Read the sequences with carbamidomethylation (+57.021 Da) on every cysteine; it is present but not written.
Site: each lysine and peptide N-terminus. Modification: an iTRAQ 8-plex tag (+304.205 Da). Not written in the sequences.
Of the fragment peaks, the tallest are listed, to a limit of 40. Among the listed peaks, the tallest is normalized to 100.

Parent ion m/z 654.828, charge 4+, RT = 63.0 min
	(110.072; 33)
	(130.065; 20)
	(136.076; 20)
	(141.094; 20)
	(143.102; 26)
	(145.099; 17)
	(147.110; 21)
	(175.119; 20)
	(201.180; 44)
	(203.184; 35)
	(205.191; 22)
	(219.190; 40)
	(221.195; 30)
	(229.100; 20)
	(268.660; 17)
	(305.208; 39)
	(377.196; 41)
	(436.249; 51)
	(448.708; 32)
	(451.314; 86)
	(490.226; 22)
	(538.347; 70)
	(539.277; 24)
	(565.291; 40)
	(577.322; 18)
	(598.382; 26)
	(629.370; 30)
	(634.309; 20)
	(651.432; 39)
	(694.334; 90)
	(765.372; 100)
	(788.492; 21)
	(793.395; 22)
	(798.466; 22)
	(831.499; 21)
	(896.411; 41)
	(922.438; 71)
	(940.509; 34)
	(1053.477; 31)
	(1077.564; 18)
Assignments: 110.072 -> imm H, 436.249 -> b1, 451.314 -> y1, 538.347 -> y2, 539.277 -> y6++, 565.291 -> b2, 651.432 -> y3, 694.334 -> b3, 765.372 -> b4, 896.411 -> b5, 940.509 -> y5, 1077.564 -> y6
Matches:
- MEEAMEGATATLHCELSK	0.99
Elemental formula: C95[13C]14H182N28[15N]2O37S3
Calculated mass: 2615.2855 Da
Backbone bonds with an ion: 10 of 17
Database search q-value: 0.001
Observed mass: 2615.283 Da
Residues whose order the peaks leave open: E6-L12, C14-E15

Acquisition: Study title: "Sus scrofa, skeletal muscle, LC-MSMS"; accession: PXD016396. The sample originates from Sus scrofa domesticus. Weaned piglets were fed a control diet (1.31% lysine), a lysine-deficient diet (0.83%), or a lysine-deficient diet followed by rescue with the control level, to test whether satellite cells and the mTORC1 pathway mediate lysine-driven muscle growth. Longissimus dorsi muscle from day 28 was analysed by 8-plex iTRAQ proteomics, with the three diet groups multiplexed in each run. Conditions of this sample: run type: fraction series; strain: Duroc x Landrace x Large White crossbred; material: longissimus dorsi skeletal muscle; multiplexed diets: control (1.31% lysine), lysine deficiency (0.83% lysine), lysine rescue, pooled reference; fraction: 12. The digestion used trypsin. Instrument: Orbitrap Fusion (fragmentation by HCD).